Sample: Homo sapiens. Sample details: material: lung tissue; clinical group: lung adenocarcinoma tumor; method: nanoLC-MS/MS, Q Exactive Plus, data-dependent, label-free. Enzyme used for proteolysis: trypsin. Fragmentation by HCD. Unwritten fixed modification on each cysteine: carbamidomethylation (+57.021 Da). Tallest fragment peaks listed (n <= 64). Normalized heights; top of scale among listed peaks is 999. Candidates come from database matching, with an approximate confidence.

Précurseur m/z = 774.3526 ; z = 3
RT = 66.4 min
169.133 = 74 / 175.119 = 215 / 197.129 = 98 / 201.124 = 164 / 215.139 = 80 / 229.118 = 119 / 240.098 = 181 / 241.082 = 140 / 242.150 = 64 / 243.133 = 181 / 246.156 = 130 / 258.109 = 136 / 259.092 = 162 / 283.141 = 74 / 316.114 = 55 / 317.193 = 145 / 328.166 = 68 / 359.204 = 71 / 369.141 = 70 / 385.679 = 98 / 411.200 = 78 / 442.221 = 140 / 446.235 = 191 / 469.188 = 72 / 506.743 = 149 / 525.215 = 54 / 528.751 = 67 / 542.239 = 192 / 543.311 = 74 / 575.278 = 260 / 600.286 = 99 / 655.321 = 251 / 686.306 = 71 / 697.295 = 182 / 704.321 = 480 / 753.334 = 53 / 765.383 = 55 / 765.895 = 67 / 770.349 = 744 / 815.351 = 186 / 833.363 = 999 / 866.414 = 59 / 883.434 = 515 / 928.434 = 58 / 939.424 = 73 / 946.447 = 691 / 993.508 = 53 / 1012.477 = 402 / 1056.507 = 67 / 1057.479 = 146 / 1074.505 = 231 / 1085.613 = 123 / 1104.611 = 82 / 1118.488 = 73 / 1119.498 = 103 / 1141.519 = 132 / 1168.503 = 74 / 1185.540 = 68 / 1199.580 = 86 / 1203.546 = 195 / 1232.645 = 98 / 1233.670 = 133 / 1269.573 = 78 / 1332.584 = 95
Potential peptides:
1. [Acetyl]-MAQQM[Oxidation]LDLEEQLEEEEAAR (moderate)
2. [Acetyl]-M[Oxidation]AQQMLDLEEQLEEEEAAR (very weak)
Positional isomers that this scan does not fully resolve.
Protein's organism: Homo sapiens; Measured neutral mass: 2320.036 Da
Marked peaks, assuming the first:
169.133 = 74 = ? / 175.119 = 215 = y(1) / 197.129 = 98 = ? / 201.124 = 164 = internal LD-CO / 215.139 = 80 = internal LE-CO / 229.118 = 119 = internal LD / 240.098 = 181 = internal EQ-H2O / 241.082 = 140 = internal EE-H2O / 242.150 = 64 = internal QL / 243.133 = 181 = internal LE / 246.156 = 130 = y(2) / 258.109 = 136 = internal EQ / 259.092 = 162 = internal EE / 283.141 = 74 = ? / 316.114 = 55 = ? / 317.193 = 145 = y(3) / 328.166 = 68 = ? / 359.204 = 71 = ? / 369.141 = 70 = ? / 385.679 = 98 = ? / 411.200 = 78 = ? / 442.221 = 140 = ? / 446.235 = 191 = y(4) / 469.188 = 72 = ? / 506.743 = 149 = ? / 525.215 = 54 = ? / 528.751 = 67 = y(9)-H2O++ / 542.239 = 192 = ? / 543.311 = 74 = ? / 575.278 = 260 = y(5) / 600.286 = 99 = ? / 655.321 = 251 = ? / 686.306 = 71 = y(6)-H2O / 697.295 = 182 = ? / 704.321 = 480 = y(6) / 753.334 = 53 = ? / 765.383 = 55 = ? / 765.895 = 67 = ? / 770.349 = 744 = ? / 815.351 = 186 = y(7)-H2O / 833.363 = 999 = y(7) / 866.414 = 59 = ? / 883.434 = 515 = ? / 928.434 = 58 = y(8)-H2O / 939.424 = 73 = ? / 946.447 = 691 = y(8) / 993.508 = 53 = ? / 1012.477 = 402 = ? / 1056.507 = 67 = ? / 1057.479 = 146 = y(9)-NH3 / 1074.505 = 231 = y(9) / 1085.613 = 123 = ? / 1104.611 = 82 = ? / 1118.488 = 73 = b(9) / 1119.498 = 103 = ? / 1141.519 = 132 = ? / 1168.503 = 74 = ? / 1185.540 = 68 = y(10)-H2O / 1199.580 = 86 = ? / 1203.546 = 195 = y(10) / 1232.645 = 98 = ? / 1233.670 = 133 = ? / 1269.573 = 78 = ? / 1332.584 = 95 = y(11)